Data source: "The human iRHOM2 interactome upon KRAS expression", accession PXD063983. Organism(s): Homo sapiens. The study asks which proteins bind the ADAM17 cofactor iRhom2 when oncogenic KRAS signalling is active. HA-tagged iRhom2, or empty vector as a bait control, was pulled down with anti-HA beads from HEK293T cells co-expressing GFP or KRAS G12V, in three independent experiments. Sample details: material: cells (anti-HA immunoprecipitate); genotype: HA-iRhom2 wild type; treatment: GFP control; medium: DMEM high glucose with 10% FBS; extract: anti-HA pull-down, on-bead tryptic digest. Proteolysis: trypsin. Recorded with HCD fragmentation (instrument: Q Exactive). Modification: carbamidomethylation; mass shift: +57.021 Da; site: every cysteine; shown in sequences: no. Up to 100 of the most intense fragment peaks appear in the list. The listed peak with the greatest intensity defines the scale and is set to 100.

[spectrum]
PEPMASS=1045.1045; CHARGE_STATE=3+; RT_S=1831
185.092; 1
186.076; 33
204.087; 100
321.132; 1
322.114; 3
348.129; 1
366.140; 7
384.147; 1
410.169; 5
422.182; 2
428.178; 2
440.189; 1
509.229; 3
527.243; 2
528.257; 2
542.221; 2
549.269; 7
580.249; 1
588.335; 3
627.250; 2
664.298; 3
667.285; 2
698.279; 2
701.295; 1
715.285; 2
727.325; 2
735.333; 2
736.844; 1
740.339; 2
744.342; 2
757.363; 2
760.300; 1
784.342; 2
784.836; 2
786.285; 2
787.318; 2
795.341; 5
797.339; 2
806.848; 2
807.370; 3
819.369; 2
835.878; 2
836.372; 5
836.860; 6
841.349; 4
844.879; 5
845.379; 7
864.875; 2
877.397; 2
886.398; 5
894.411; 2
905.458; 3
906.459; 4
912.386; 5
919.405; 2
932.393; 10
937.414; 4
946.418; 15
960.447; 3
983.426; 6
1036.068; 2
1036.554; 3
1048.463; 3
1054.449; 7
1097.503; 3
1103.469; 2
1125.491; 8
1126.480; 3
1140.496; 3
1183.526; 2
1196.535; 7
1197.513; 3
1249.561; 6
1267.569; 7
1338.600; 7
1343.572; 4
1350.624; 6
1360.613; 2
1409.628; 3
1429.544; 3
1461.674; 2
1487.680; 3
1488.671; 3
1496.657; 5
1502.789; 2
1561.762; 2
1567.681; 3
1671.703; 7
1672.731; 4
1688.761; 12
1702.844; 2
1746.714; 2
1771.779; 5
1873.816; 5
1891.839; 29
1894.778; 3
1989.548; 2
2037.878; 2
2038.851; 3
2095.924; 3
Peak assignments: y4 (549.269) | y5 +D (664.298) | y6 +M (795.341) | y7 +H (932.393) | y10 +GFL (1249.561) | y11 +T (1350.624) | y12 +H (1487.680) | y12^2 (744.342) | b4 (440.189) | b7 +GFL (757.363) | b8 +H (894.411) | b10 +MD (1140.496) | b12 +CE (1429.544) | b12^2 (715.285) | y12-18^2 (735.333) | b3-18 (321.132) | b3-17 (322.114) | b4-18 (422.182) | b6-17 (627.250) | b7-17 (740.339) | b8-17 (877.397) | ox HexNAc-H2O (186.076) | ox HexNAc (204.087) | ox HexHexNAc (366.140) | Y0^2 (844.879) | Y1^2 (946.418) | Y0 (1688.761) | Y1 (1891.839) | Y1+Fuc (2037.878) | Y0^2 isotope (845.379)
Assignment: SN[Glycan:HexNAc4Hex3Fuc1]HTGFLHMDCEIK (good, 90%)
Modified residues: an N-glycan of composition HexNAc4Hex3Fuc1 on N2
Chemical formula: C127H201N25O62S2
Calculated mass: 3132.2785 Da
Explained intensity: 56%
From protein: Inactive rhomboid protein 2 (RHBDF2, Q6PJF5)
Position in protein: 583-596
Taxon: Homo sapiens
Order taken from the database: S1-N2, G5-L7, C11-E12, I13-K14